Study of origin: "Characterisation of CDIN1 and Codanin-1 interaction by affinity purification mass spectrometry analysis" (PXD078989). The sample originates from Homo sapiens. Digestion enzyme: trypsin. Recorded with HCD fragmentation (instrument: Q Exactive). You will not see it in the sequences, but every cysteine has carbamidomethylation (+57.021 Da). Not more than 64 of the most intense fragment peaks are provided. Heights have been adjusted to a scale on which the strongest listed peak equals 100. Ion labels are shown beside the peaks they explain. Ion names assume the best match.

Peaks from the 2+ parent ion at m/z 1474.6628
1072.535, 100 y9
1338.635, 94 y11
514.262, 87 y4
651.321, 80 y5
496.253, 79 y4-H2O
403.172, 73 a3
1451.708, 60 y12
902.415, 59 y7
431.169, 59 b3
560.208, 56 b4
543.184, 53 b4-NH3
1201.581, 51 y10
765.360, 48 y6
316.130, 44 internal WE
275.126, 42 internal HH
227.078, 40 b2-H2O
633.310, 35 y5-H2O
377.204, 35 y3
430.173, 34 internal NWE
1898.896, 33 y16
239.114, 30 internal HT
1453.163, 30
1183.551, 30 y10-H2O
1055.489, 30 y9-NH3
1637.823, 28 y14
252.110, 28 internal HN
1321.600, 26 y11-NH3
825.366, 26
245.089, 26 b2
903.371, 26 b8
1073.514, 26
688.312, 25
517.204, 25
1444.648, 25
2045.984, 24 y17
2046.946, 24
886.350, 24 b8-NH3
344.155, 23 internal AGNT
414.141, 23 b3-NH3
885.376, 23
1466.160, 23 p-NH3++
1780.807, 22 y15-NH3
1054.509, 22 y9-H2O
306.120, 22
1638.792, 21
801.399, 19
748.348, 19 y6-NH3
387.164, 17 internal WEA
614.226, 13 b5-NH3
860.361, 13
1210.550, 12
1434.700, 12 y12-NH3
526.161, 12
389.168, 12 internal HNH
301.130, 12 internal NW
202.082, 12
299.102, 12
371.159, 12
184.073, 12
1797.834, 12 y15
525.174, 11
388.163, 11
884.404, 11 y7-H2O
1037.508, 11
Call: [+43.0058]-SNWEAGNTFTCSVLHEGLHNHHTEK, probability 0.85
Modified residues: carbamylation on the N-terminus; Molecular formula: C125H182N40O42S; Precursor error: +1.8 ppm; Bond coverage: 16 of 24; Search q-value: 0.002; Residues whose order the peaks leave open: S1-N2, A5-T8, S12-V13, G17-L18, T23-K25